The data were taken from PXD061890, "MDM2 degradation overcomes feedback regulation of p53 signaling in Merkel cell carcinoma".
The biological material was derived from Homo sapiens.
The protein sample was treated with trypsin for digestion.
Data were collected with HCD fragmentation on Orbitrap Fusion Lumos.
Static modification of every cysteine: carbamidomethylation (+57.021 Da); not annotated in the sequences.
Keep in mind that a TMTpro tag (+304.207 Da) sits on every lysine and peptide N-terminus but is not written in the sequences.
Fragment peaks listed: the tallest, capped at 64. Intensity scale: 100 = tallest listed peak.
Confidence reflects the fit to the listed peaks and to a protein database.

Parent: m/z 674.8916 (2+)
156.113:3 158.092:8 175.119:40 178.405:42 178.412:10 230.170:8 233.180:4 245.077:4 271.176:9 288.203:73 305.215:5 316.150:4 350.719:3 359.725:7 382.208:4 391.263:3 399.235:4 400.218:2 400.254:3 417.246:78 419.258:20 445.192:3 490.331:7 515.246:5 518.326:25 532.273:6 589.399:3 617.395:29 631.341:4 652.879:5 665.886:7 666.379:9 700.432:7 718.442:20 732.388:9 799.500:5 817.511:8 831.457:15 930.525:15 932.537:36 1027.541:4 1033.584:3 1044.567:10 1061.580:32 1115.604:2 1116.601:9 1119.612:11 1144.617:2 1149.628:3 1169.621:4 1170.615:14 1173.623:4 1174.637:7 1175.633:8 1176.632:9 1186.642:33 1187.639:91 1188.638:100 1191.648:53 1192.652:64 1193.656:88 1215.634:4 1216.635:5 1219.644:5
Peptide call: NVVTVDELR [99%]
PTMs: only the fixed ones
Mass error: +0.3 ppm
Share of listed intensity explained: 45%
Bond coverage: 8 of 8
Peak labels: [(158.092, "y1-NH3"), (175.119, "y1"), (245.077, "int. DE"), (271.176, "y2-NH3"), (288.203, "y2"), (305.215, "intact tag"), (316.150, "int. TVD"), (391.263, "a1"), (399.235, "y3-H2O"), (400.218, "y3-NH3"), (417.246, "y3"), (419.258, "b1"), (445.192, "int. TVDE"), (490.331, "a2"), (515.246, "y4-NH3"), (518.326, "b2"), (532.273, "y4"), (589.399, "a3"), (617.395, "b3"), (631.341, "y5"), (665.886, "precursor-H2O++"), (666.379, "precursor-NH3++"), (700.432, "b4-H2O"), (718.442, "b4"), (732.388, "y6"), (799.500, "b5-H2O"), (817.511, "b5"), (831.457, "y7"), (930.525, "y8"), (932.537, "b6"), (1033.584, "a7"), (1061.580, "b7")]